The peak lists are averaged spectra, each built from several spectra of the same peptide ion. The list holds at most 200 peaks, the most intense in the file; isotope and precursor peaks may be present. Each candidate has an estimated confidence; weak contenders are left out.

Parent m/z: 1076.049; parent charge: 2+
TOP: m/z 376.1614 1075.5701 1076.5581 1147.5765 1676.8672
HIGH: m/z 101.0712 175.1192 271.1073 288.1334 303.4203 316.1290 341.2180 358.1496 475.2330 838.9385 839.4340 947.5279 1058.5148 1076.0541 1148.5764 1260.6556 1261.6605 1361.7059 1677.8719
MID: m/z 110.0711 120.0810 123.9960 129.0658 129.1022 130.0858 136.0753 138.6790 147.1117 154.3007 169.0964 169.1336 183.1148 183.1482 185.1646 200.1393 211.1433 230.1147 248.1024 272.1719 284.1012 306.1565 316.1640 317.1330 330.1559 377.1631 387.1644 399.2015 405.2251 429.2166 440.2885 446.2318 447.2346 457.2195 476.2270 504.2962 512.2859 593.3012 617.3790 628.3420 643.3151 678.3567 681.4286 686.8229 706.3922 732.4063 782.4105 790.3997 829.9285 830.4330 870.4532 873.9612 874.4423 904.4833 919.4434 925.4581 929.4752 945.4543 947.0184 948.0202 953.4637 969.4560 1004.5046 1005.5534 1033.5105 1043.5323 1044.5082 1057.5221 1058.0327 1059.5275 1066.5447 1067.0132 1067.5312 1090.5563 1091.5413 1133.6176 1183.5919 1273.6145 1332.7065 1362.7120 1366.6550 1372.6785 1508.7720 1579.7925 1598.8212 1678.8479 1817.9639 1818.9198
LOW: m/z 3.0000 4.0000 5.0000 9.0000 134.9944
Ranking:
1. GW[+3.9949]QVPAFTLGGEATDIVVMR	near certain
Monoisotopic mass: 2150.0830 Da
Explained intensity: 55%
Cleavages seen: 16 of 19
Annotation: 101.0712 [immonium Q], 120.0810 [immonium F], 169.0964 [internal PA], 175.1192 [y1], 248.1024 [b2], 306.1565 [y2], 316.1640 [internal PAF], 358.1496 [b3-18], 376.1614 [b3], 377.1631 [b3 isotope], 405.2251 [y3], 447.2346 [a4], 457.2195 [b4-18], 475.2330 [b4], 504.2962 [y4], 617.3790 [y5], 643.3151 [b6], 732.4063 [y6], 790.3997 [b7], 829.9285 [y16-18^2], 830.4330 [y16-18^2 isotope], 838.9385 [y16^2], 839.4340 [y16^2 isotope], 904.4833 [y8], 1004.5046 [b9], 1043.5323 [b10-18], 1044.5082 [b10-17], 1067.5312 [precursor-17^2], 1076.0541 [precursor^2], 1076.5581 [precursor^2 isotope], 1090.5563 [y10], 1091.5413 [y10 isotope], 1147.5765 [y11], 1148.5764 [y11 isotope], 1260.6556 [y12], 1261.6605 [y12 isotope], 1361.7059 [y13], 1362.7120 [y13 isotope], 1508.7720 [y14], 1579.7925 [y15], 1676.8672 [y16], 1677.8719 [y16 isotope], 1678.8479 [y16 2nd isotope]

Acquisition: Organism of origin: Escherichia coli. Ions fragmented via HCD.